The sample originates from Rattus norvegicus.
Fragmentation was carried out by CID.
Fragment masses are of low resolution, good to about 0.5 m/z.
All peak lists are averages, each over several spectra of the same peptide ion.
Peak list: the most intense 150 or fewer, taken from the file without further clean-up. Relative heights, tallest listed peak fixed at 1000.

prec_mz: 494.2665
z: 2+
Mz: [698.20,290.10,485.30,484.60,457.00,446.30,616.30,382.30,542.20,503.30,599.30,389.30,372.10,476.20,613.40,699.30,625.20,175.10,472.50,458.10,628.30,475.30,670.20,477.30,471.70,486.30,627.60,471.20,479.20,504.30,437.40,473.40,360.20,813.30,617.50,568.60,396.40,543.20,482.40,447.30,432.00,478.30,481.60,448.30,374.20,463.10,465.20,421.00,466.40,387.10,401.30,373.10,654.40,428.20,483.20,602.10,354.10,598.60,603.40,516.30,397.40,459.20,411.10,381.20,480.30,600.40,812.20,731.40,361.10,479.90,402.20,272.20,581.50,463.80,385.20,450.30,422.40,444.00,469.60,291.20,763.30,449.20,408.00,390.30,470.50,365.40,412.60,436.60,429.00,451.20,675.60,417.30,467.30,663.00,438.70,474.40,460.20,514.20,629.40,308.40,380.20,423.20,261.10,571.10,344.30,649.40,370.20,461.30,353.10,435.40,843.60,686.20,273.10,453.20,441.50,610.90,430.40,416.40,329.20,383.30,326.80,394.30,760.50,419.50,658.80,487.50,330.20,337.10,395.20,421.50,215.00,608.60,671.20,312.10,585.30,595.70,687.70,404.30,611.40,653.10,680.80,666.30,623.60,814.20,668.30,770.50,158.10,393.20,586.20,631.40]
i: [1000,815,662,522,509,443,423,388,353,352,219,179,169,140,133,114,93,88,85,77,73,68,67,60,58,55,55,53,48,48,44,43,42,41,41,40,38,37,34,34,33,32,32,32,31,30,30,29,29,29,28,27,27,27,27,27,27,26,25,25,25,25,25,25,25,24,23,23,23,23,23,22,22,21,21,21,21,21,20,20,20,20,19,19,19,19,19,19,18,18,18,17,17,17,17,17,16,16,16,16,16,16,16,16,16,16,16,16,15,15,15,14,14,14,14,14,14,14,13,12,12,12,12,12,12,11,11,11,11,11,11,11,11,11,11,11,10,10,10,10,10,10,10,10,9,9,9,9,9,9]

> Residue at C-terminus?
R (arginine).

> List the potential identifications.
Q(pyro)IFLGGVDR [0.99]

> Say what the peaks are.
175.10 (y1), 290.10 (y2), 389.30 (y3), 446.30 (y4), 503.30 (y5), 616.30 (y6), 382.30 (y7++), 372.10 (b3), 542.20 (b5), 599.30 (b6), 698.20 (b7), 813.30 (b8), 428.20 (y4-H2O), 354.10 (b3-H2O), 373.10 (b3 M+1), 390.30 (y3 M+1), 447.30 (y4 M+1), 504.30 (y5 M+1), 543.20 (b5 M+1), 600.40 (b6 M+1), 699.30 (b7 M+1), 814.20 (b8 M+1)

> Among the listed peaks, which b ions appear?
b3, b5, b6, b7 and b8.